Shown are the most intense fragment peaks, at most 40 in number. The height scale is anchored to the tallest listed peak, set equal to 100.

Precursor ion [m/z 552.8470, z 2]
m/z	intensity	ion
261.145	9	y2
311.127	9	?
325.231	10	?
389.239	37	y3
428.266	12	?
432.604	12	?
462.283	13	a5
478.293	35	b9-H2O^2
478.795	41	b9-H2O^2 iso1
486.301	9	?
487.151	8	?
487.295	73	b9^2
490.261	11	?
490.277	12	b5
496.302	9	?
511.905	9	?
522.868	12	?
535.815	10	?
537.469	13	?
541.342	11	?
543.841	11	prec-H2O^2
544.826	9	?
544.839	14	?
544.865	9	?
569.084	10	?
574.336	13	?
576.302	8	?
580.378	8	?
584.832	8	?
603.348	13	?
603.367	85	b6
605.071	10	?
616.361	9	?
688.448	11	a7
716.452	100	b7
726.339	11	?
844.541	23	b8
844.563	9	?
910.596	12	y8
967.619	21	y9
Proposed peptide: HGPVVLLKEL
Probability: 99%
Error: +8.3 ppm; Bond coverage: 7 of 9; Organism: Mus musculus; Order not shown by the fragments: P3-V5

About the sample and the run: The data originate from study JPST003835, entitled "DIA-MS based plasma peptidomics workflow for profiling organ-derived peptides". Origin (species): Mus musculus. Sample conditions: material: liver; extract: endogenous peptide extract. Digestion: none; peptides measured without protease treatment. The mass spectrometer was timsTOF HT.